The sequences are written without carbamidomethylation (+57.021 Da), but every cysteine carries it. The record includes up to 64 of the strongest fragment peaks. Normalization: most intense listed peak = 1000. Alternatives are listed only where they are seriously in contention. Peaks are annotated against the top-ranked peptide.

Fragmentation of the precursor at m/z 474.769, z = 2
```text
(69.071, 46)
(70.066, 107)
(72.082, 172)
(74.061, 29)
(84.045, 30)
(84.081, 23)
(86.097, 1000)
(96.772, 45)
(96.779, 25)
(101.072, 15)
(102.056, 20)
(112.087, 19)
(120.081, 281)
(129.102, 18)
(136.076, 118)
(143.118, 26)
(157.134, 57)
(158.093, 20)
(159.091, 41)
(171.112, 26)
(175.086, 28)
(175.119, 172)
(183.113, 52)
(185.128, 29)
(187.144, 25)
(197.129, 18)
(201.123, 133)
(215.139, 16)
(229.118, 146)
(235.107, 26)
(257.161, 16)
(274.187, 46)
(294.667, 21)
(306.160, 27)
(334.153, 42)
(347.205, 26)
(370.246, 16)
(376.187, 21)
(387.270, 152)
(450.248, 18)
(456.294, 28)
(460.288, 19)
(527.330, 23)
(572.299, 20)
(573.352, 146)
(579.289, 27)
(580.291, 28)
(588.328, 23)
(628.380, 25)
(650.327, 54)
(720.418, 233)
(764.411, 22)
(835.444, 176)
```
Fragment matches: 175.119 [y1 +R] | 274.187 [y2 +V] | 387.270 [y3 +L] | 573.352 [y4 +W] | 720.418 [y5 +F] | 835.444 [y6 +D] | 229.118 [b2 +ID] | 376.187 [b3 +F] | 158.093 [y1-NH3] | 257.161 [y2-NH3] | 370.246 [y3-NH3] | 201.123 [a2] | 306.160 [FW-CO internal] | 334.153 [FW internal] | 72.082 [V immonium] | 86.097 [L/I immonium] | 112.087 [R-NH3 immonium] | 120.081 [F immonium] | 159.091 [W immonium]
Top candidate: IDFWLVR - very strong
Mods: none; Chemical formula: C47H69N11O10; Share of listed intensity explained: 72%; Bond coverage: 6 of 6; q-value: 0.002; Measured neutral mass: 947.523 Da; Cleavage: one end was not made by the enzyme; Residues whose order the peaks leave open: none

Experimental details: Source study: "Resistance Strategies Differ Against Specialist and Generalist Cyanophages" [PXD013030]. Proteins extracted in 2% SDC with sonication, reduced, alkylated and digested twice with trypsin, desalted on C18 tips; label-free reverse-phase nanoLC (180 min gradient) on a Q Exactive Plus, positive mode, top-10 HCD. Recorded for this sample: organism: Synechococcus; treatment: cyanophage infection. Enzyme used for proteolysis: trypsin. These are HCD spectra.